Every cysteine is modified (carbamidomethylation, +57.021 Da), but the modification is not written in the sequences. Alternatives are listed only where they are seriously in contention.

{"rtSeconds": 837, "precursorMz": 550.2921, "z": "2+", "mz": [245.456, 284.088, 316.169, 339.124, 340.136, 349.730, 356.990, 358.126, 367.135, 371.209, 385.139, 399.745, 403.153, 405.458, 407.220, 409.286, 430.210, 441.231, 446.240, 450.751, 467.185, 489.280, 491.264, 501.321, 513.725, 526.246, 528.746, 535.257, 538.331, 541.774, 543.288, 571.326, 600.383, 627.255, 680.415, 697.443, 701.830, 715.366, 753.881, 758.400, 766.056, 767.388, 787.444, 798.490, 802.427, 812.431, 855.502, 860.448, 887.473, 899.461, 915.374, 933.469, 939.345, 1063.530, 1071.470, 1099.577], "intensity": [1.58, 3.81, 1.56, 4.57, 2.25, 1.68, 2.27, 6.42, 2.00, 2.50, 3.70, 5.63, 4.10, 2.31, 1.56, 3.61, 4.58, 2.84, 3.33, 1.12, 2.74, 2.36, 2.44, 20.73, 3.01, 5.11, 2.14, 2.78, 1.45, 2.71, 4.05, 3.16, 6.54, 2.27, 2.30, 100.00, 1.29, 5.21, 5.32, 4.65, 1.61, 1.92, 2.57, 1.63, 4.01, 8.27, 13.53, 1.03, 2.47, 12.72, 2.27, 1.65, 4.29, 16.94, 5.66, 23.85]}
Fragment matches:
501.321 y4
600.383 y5
697.443 y6
798.490 y7
399.745 y7^2+
855.502 y8
403.153 b4
371.209 y3-NH3
680.415 y6-NH3
284.088 b3-H2O
385.139 b4-H2O
541.774 parent-NH3^2+
1099.577 parent
409.286 internal-PVIV
Call: EDGTPVIVNR
Assignment confidence: confident, 99%
Intensity explained: 56% | Bond coverage: 5 of 9 | Order taken from the database: E1-D2, I7-R10

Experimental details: Sample organism: Phytophthora nicotianae. Conditions of this sample: material: zoospore flagella membrane fraction; time: zoospore stage; medium: V8 liquid medium, then 2% water agar for 7 days, zoospores released in water; extract: membrane-enriched (Mem-PER), SDS-PAGE gel band in-gel tryptic digest. Protein digestion was performed with trypsin. Data were collected on timsTOF Pro.